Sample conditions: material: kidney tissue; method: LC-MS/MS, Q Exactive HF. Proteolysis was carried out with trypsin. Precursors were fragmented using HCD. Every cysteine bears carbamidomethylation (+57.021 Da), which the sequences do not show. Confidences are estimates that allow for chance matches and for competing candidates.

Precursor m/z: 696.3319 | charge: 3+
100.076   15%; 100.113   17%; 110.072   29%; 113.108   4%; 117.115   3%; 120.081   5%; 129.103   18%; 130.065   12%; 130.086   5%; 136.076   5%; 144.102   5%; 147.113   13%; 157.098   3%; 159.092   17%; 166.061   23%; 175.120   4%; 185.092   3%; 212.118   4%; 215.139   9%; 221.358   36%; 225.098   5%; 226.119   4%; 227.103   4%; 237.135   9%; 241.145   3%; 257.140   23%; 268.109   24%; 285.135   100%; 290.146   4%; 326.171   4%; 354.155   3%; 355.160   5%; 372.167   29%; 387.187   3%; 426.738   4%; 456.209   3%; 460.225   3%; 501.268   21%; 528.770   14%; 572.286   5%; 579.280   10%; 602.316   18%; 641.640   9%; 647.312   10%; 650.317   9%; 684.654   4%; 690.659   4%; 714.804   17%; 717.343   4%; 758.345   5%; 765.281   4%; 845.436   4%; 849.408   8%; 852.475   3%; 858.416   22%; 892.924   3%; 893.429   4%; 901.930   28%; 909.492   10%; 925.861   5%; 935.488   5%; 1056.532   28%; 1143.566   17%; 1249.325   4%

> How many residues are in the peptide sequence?
The peptide is 18 residues long.

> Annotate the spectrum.
b2	285.135
b3	372.167
H immonium	110.072
y16²⁺	901.930
y9	1056.532
a2	257.140
y15²⁺	858.416
y4	501.268
y1-H2O	129.103
y5	602.316
W immonium	159.092
y10	1143.566
y9²⁺	528.770
y1	147.113
y17³⁺	647.312
y15-H2O²⁺	849.408
y1-NH3	130.086
int(HS)	225.098
int(PQE)	355.160
y10²⁺	572.286
b7	758.345
F immonium	120.081
precursor-NH3³⁺	690.659
y6	717.343
int(PQ)	226.119
y16-H2O²⁺ iso1	893.429
y7	845.436
int(SP-CO)	157.098
int(TPQE)	456.209
b3-H2O	354.155
int(SP)	185.092
y3-NH3	387.187
y16-H2O²⁺	892.924

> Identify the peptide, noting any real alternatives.
- FHSPSTTWSPNKDTPQEK: secure